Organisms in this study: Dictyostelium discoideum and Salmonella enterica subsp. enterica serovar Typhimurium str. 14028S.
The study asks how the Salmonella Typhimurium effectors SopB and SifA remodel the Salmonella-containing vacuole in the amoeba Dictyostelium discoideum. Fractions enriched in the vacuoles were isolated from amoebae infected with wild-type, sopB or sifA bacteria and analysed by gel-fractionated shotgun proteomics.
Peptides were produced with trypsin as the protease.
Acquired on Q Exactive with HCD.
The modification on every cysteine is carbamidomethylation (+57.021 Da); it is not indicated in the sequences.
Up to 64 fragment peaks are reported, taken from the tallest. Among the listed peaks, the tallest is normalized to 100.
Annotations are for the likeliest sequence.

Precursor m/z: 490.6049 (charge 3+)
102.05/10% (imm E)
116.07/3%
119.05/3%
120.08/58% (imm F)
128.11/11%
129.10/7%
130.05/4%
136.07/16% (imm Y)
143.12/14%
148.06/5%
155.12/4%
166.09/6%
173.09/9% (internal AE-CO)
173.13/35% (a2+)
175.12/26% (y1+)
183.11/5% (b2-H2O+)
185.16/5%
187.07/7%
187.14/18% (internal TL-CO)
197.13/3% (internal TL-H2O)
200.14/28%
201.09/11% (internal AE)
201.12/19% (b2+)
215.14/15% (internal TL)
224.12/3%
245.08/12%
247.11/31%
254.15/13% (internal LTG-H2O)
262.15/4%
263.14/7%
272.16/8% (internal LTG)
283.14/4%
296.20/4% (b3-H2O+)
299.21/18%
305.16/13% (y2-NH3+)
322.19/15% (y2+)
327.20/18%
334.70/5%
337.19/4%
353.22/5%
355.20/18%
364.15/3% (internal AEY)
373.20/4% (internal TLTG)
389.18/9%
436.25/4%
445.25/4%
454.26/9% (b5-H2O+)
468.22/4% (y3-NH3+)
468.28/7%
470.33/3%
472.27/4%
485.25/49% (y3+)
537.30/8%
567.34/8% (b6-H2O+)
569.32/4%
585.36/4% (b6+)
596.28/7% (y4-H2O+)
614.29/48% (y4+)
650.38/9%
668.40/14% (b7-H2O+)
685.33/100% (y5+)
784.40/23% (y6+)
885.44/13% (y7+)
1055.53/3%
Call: VTLTGLTVAEYFR
Probability correct: 99%
Calculated mass: 1468.7926 Da; Backbone bonds with an ion: 8 of 12; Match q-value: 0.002; Species: Dictyostelium discoideum; Precursor neutral mass: 1468.793 Da; Order taken from the database: V1-T2, L3-L6